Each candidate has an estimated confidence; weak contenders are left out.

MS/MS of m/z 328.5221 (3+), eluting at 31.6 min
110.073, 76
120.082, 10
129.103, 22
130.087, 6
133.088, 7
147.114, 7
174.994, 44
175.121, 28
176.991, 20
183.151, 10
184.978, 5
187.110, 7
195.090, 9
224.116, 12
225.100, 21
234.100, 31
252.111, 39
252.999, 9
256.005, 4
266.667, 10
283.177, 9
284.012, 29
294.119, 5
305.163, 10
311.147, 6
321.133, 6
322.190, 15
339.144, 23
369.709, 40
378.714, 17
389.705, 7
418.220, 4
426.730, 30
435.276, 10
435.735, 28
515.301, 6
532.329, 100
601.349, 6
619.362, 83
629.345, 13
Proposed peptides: {"IGGHSPIFR": "99%"}
Modified residues: none | Chemical formula: C45H70N14O11 | Explained intensity: 68% | Bonds covered: 7 of 8 | Species: Homo sapiens | Observed mass: 982.544 Da | Order not shown by the fragments: none
Interpreted peaks:
mz,ion
110.073,immonium H
120.082,immonium F
175.121,y1+
195.090,internal GH
225.100,internal HS
252.111,internal GGH
266.667,y4++
305.163,y2-NH3+
322.190,y2+
339.144,internal GGHS
369.709,y6-H2O++
378.714,y6++
426.730,y8-H2O++
435.276,y3+
435.735,y8++
515.301,y4-NH3+
532.329,y4+
601.349,y5-H2O+
619.362,y5+

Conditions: The sample derives from Homo sapiens. The digesting enzyme was trypsin. The experiment used HCD for fragmentation.